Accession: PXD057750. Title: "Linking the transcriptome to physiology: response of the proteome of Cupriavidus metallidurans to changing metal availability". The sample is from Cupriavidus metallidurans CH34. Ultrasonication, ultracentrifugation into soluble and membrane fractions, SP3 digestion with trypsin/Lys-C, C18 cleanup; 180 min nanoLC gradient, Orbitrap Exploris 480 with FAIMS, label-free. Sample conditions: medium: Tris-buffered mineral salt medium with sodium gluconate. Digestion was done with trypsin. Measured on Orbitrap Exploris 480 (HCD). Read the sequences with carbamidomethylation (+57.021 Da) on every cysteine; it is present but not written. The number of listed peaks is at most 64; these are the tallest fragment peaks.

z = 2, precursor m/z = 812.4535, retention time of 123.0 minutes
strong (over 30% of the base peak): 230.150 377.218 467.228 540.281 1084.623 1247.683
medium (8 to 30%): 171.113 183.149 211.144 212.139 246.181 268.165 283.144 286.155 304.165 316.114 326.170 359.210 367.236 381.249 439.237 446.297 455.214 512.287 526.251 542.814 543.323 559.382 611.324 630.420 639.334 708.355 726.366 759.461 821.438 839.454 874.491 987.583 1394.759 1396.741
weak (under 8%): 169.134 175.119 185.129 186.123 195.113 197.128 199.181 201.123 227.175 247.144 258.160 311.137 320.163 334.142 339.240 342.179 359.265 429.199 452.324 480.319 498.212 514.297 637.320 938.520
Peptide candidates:
- TKFYPIDEALSLVK [near certain]
Elemental formula: C77H122N16O22
Calculated monoisotopic mass: 1622.8920 Da
Error: +0.3 ppm
Bond coverage: 10 of 13
Protein: Large ribosomal subunit protein uL1 (rplA, Q1LI17)
Precursor neutral mass: 1622.892 Da
Order not fixed by the main ion series: T1-K2, P5-I6, V13-K14
Ions assigned: 183.149 -> int(PI-CO); 185.129 -> int(AL); 201.123 -> int(LS); 211.144 -> int(PI); 212.139 -> b2-H2O; 230.150 -> b2; 246.181 -> y2; 283.144 -> int(FY-CO); 311.137 -> int(FY); 316.114 -> int(DEA); 326.170 -> int(PID); 359.210 -> b3-H2O; 359.265 -> y3; 377.218 -> b3; 429.199 -> int(IDEA); 439.237 -> int(KFY); 446.297 -> y4; 455.214 -> int(PIDE); 512.287 -> a4; 526.251 -> int(PIDEA); 540.281 -> b4; 542.814 -> y10 2+; 559.382 -> y5; 630.420 -> y6; 639.334 -> int(PIDEAL); 759.461 -> y7; 874.491 -> y8; 1084.623 -> y10; 1247.683 -> y11; 1394.759 -> y12